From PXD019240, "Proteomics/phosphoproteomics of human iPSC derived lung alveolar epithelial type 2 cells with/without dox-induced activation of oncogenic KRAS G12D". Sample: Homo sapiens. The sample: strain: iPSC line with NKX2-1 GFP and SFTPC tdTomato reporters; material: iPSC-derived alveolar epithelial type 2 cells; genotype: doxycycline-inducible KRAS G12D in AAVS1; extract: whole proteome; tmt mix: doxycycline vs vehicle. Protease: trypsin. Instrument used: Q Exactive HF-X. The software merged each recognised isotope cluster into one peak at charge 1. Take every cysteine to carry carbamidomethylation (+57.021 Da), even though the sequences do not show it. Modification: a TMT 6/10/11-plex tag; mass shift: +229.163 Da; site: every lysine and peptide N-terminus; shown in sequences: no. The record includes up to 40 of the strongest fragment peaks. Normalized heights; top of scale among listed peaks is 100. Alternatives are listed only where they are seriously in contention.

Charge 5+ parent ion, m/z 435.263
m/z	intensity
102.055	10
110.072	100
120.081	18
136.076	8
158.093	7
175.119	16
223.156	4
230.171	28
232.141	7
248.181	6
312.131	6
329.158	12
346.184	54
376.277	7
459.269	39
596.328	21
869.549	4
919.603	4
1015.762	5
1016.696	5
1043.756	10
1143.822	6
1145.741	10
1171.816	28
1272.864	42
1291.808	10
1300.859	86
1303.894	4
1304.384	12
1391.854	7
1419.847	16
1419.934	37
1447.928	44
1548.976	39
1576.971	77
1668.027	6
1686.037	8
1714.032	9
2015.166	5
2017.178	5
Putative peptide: KKVQEFEHINGR (99%)
Elemental formula: C89[13C]12H165N24[15N]3O25
Matched intensity: 85%
Protein match: Chromodomain-helicase-DNA-binding protein 3 (CHD3, Q12873)
Residues: 1500-1511
Protein's organism: Homo sapiens
Observed mass: 2171.279 Da
Order not shown by the fragments: K1-V3
Assignments: 102.055 -> imm(E), 110.072 -> imm(H), 120.081 -> imm(F), 158.093 -> y1-NH3, 175.119 -> y1, 230.171 -> whole tag, 232.141 -> y2, 329.158 -> y3-NH3, 346.184 -> y3, 459.269 -> y4, 596.328 -> y5, 1015.762 -> a3, 1043.756 -> b3, 1143.822 -> a4, 1171.816 -> b4, 1272.864 -> a5, 1300.859 -> b5, 1419.934 -> a6, 1447.928 -> b6, 1548.976 -> a7, 1576.971 -> b7, 1686.037 -> a8, 1714.032 -> b8